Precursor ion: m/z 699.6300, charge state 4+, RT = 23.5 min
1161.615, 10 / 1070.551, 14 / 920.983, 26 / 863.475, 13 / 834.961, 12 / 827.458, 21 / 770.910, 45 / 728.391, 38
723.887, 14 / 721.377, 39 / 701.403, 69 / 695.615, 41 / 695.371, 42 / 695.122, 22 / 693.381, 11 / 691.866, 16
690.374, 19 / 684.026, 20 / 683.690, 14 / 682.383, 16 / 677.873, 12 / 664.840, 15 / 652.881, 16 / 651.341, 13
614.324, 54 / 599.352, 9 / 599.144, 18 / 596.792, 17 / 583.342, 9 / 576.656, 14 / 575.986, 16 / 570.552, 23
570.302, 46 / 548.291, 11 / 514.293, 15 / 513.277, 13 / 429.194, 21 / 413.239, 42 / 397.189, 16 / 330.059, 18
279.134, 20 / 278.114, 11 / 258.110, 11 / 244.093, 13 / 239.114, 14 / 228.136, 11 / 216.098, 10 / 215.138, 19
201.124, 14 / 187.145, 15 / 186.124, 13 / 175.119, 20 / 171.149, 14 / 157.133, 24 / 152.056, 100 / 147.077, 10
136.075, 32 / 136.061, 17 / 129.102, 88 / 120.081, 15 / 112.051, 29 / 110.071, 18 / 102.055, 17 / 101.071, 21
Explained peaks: 614.324 is y16+++; 770.910 is y13++; 695.371 is precursor-NH3++++; 721.377 is y12++; 728.391 is b6; 920.983 is y16++; 695.122 is precursor-H2O++++; 101.071 is immonium Q; 827.458 is b7; 175.119 is y1; 110.071 is immonium H; 102.055 is immonium E; 575.986 is y15+++; 664.840 is y11++; 1070.551 is b9; 186.124 is b3++; 513.277 is internal REQV; 863.475 is y15++; 677.873 is b12++; 834.961 is y14++; 599.352 is b5
Possible peptides:
  RTIVEEVQDGKVISSREQVHQTTR (prob. 90%)
Mods: none | Molecular formula: C116H199N39O41 | Precursor mass error: +8.0 ppm | Explained intensity: 33% | Cleavages seen: 11 of 23 | Protein: Keratin, type I cytoskeletal 17 (KRT17, Q04695) | Location: 409-432 | Measured neutral mass: 2794.491 Da | Order not fixed by the main ion series: R1-I3, V4-E5, S14-T23

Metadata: The sample was sourced from Homo sapiens. Which fragmentation method? HCD.